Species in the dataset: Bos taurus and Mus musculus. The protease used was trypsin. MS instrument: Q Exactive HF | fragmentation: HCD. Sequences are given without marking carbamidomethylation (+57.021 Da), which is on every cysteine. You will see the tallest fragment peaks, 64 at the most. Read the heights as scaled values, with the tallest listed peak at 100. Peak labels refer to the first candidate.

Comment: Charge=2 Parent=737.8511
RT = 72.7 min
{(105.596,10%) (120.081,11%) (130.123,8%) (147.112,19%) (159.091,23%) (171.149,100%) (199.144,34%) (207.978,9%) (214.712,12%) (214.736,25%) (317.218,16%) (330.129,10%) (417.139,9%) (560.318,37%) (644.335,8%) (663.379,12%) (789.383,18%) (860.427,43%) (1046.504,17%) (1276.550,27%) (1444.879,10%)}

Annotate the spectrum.
y1 at 147.11; y3 at 317.22; y5 at 560.32; y7 at 789.38; y8 at 860.43; y9 at 1046.50; y11 at 1276.55; b2 at 199.14; a2 at 171.15; internal VDD at 330.13; internal DDW at 417.14; imm. W at 159.09

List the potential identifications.
VVDDWANDGWGLK (near certain, 99%)

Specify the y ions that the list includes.
y1, y3, y5, y7, y8, y9 and y11.

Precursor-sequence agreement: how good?
The expected m/z is 737.8517, making the error -0.8 ppm.

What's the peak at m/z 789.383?
The peak at m/z 789.383 is y7: the last 7 residues (NDGWGLK), charge 1+.

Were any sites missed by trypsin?
Zero missed sites.